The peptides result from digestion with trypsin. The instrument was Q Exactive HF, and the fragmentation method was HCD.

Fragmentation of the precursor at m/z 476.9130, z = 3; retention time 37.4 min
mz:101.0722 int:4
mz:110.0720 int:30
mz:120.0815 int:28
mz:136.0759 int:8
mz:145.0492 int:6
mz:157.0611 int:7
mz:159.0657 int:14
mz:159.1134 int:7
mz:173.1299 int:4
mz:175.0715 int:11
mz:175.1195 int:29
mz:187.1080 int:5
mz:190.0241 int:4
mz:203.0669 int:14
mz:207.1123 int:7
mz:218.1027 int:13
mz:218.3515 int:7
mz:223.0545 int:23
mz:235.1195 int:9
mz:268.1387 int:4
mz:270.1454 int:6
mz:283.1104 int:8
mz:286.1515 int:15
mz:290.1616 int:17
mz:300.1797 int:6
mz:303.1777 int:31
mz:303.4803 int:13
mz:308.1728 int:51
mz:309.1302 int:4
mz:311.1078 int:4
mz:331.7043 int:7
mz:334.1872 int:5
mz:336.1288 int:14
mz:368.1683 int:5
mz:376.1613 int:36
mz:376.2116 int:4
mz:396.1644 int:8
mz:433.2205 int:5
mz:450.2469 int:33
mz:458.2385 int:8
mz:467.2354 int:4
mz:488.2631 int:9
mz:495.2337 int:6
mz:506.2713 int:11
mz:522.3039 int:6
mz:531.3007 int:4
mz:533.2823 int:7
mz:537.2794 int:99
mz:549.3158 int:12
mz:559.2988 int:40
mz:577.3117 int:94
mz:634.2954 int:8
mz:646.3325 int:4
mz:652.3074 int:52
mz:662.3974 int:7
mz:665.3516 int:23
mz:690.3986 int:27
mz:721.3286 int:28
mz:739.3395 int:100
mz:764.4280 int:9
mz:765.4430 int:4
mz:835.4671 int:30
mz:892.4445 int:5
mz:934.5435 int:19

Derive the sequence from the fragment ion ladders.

Precursor neutral mass is 1427.717 Da (m/z 476.9130, charge state 3+).

In the y series, reading runs from the C-terminus and begins at water plus a proton (19.018):
y1 175.1195: +156.1017 = R
y2 303.1777: +128.0582 = Q
y3 450.2469: +147.0692 = F
y4 537.2794: +87.0325 = S
y5 652.3074: +115.0280 = D
y6 739.3395: +87.0321 = S
Whole peptide (MH+) minus the last y ion: 689.38 = an unresolved gap

The b ladder begins at 1.007 (a proton) and is read from the N-terminus:
b? 308.1728: +307.1655 = an unresolved gap
b? 506.2713: +198.0985 = a gap that may be P + T (this step gives no order)
b? 577.3117: +71.0404 = A
b? 690.3986: +113.0869 = L/I

Partial sequence: <307.1655><198.0985>ALSDSFQR. Mass does not tell L from I, so L stands for either.

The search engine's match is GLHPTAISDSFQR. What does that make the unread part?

The gap of 307.1655 is GLH, calculated 307.164.
The gap of 198.0985 is PT, calculated 198.100.
Total: 1427.716 Da calculated, 1427.717 Da from the precursor.

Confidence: secure
Marked peaks: 739.3395 is y6, 537.2794 is y4, 577.3117 is b6, 652.3074 is y5, 308.1728 is b3, 559.2988 is b6-H2O, 450.2469 is y3, 303.1777 is y2, 110.0720 is H immonium, 175.1195 is y1, 721.3286 is y6-H2O, 120.0815 is F immonium, 690.3986 is b7, 290.1616 is b3-H2O, 286.1515 is y2-NH3, 203.0669 is internal-SD, 549.3158 is a6, 506.2713 is b5, 175.0715 is internal-SD-CO, 235.1195 is internal-HP, 488.2631 is b5-H2O, 634.2954 is y5-H2O, 662.3974 is a7, 270.1454 is internal-PTA, 433.2205 is y3-NH3, 101.0722 is Q immonium